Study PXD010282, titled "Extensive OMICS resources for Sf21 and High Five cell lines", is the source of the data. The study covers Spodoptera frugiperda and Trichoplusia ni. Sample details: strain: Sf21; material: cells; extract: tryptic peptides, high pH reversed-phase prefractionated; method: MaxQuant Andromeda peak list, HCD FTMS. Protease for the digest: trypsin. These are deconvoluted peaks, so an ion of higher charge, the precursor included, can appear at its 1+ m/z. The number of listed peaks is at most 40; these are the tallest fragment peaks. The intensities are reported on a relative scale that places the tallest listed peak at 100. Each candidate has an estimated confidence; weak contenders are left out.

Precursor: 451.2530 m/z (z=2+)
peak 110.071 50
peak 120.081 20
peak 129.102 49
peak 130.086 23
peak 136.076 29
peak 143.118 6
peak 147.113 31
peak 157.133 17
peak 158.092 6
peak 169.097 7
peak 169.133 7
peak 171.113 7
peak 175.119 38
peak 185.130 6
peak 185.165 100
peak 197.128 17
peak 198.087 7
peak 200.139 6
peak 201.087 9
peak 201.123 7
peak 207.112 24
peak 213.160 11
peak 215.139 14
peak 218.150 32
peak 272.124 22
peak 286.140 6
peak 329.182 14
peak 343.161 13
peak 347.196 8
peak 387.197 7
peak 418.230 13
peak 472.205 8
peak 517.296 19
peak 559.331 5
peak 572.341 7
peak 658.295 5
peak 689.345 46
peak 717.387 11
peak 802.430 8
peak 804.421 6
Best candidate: VIGDVAEAK
Match confidence: 0.99
Other contenders: none close
PTMs: none; Formula: C39H68N10O14; Theoretical neutral mass: 900.4916 Da; Bonds covered: 7 of 8; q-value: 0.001; Protein match: Serine/threonine-protein phosphatase 2A activator (LOC118262483, A0A9R0EF00); Position in protein: 28-36; Residues whose order the peaks leave open: G3-D4
Marked peaks: 129.102 [y1-H2O]; 130.086 [y1-NH3]; 143.118 [int(IG-CO)]; 147.113 [y1]; 171.113 [int(IG)]; 185.165 [a2]; 200.139 [y2-H2O]; 201.087 [int(AE)]; 201.123 [y2-NH3]; 213.160 [b2]; 218.150 [y2]; 272.124 [int(GDV)]; 286.140 [int(IGD)]; 329.182 [y3-H2O]; 343.161 [int(GDVA)]; 347.196 [y3]; 418.230 [y4]; 517.296 [y5]; 689.345 [y7]; 802.430 [y8]